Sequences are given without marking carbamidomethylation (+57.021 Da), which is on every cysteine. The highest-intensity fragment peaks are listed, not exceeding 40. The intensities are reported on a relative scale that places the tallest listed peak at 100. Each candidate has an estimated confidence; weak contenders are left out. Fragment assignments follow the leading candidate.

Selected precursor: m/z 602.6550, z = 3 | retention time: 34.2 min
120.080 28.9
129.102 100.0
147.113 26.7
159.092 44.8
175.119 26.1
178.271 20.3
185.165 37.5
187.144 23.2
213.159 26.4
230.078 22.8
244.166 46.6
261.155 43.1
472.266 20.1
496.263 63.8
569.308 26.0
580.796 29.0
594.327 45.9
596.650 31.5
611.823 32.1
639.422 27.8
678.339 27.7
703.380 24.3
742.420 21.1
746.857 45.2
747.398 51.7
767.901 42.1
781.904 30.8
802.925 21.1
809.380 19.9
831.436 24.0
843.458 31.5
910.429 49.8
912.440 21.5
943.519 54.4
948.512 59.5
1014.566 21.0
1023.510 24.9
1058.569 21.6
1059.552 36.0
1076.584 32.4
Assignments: y1 = 147.113 | y2 = 244.166 | y6 = 639.422 | y12(2+) = 703.380 | y13(2+) = 767.901 | b14(2+) = 781.904 | y1-18 = 129.102 | precursor-18(3+) = 596.650 | immonium W = 159.092
Best candidate: TGIEDKEAWHGKPLPK - very likely
Formula: C82H128N22O24
Monoisotopic mass: 1804.9472 Da
Intensity explained: 27%
Protein match: Transketolase (Tkt, P40142)
Taxon: Mus musculus
Termini: one end was not made by the enzyme
Order not shown by the fragments: T1-I3, D5-H10, G11-L14

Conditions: The sample comes from Mus musculus. Sample details: material: kidney; time: adult; extract: 80S ribosome (monosome) proteins. Protein cleavage by trypsin. The fragmentation method was HCD, and the measurements were made on Orbitrap Fusion Lumos.